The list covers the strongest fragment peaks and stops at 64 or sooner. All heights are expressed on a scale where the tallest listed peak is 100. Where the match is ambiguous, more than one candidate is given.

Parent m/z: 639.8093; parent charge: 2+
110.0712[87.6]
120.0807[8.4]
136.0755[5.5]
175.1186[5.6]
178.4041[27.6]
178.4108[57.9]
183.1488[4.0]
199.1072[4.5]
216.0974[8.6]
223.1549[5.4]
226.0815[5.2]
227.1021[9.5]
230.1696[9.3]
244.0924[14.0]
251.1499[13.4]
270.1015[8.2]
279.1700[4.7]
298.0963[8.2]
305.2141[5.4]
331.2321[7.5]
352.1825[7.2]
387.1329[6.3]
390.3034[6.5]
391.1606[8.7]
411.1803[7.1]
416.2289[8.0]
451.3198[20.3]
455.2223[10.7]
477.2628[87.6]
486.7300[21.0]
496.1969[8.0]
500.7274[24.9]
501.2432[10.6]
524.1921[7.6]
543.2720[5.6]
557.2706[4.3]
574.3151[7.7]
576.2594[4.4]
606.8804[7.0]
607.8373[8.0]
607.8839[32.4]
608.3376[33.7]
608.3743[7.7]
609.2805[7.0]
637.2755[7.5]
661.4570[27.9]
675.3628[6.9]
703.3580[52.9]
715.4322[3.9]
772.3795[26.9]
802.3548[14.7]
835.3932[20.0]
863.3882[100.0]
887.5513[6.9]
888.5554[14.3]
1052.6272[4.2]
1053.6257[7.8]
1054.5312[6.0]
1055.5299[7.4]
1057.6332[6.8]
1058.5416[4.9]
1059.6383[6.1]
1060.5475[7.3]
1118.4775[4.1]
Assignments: 279.1700 -> y2 | 416.2289 -> y3 | 576.2594 -> y4 | 802.3548 -> y6 | 477.2628 -> b2 | 574.3151 -> b3 | 703.3580 -> b4 | 863.3882 -> b5 | 500.7274 -> b6++ | 557.2706 -> b7++ | 675.3628 -> a4 | 835.3932 -> a5 | 199.1072 -> int PE-CO | 223.1549 -> int HL-CO | 227.1021 -> int PE | 251.1499 -> int HL | 270.1015 -> int C(cam)H-CO | 298.0963 -> int C(cam)H | 387.1329 -> int PEC(cam) | 411.1803 -> int C(cam)HL | 524.1921 -> int PEC(cam)H | 637.2755 -> int PEC(cam)HL | 110.0712 -> immonium H | 120.0807 -> immonium F | 305.2141 -> intact tag
Match: (tmtpro)-GDPEC(cam)HLF
Confidence: 98%
Modified residues: a TMTpro tag on the N-terminus and carbamidomethylation on C5
Theoretical neutral mass: 1277.6035 Da
Explained intensity: 52%
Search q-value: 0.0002
Protein match: Insulin-like growth factor-binding protein 2 (IGFBP2, P18065)
Location: 302-309
Measured neutral mass: 1277.604 Da
Cleavage: one end was not made by the enzyme

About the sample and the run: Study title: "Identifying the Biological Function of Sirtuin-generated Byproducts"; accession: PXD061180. Sample from Homo sapiens. Digestion enzyme: trypsin. Recorded with HCD fragmentation (instrument: Orbitrap Fusion Lumos).